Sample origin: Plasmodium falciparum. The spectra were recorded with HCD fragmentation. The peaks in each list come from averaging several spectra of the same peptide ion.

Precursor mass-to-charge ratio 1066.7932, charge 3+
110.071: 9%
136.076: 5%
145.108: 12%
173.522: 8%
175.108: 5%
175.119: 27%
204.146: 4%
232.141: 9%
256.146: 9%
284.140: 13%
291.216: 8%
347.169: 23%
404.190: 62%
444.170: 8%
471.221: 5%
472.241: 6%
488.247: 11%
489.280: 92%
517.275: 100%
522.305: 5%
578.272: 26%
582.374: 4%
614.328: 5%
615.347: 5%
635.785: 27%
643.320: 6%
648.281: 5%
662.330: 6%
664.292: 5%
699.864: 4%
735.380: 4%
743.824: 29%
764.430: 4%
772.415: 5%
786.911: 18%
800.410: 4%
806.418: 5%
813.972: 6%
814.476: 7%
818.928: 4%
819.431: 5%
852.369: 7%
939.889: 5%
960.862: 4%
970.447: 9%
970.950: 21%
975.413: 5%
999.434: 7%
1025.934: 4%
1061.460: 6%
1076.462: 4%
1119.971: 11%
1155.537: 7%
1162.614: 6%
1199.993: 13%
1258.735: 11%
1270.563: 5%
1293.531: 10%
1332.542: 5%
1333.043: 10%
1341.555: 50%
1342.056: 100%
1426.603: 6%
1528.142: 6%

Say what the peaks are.
- 136.076: immonium Y
- 145.108: cleaved tag
- 175.119: y1
- 204.146: a1
- 232.141: b1
- 256.146: internal PW-CO
- 284.140: internal PW
- 347.169: b2
- 404.190: b3
- 444.170: internal PWC(cam)
- 471.221: y4-NH3
- 488.247: y4
- 489.280: a4
- 517.275: b4
- 578.272: y9²⁺
- 614.328: b5
- 635.785: y10²⁺
- 648.281: y5
- 743.824: y12²⁺
- 772.415: a6
- 800.410: b6
- 852.369: y7
- 939.889: y15²⁺
- 975.413: y16²⁺
- 999.434: y8
- 1025.934: y17²⁺
- 1076.462: y18²⁺
- 1119.971: y19²⁺
- 1155.537: y9
- 1199.993: y20²⁺
- 1270.563: y10
- 1332.542: y22-H2O²⁺
- 1333.043: y22-NH3²⁺
- 1341.555: y22²⁺
- 1342.056: y22²⁺+i
- 1426.603: y24²⁺

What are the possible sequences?
1. (itraq4)-SDGLPWC(cam)STTANYDTDDRFGFC(cam)PSER - 99%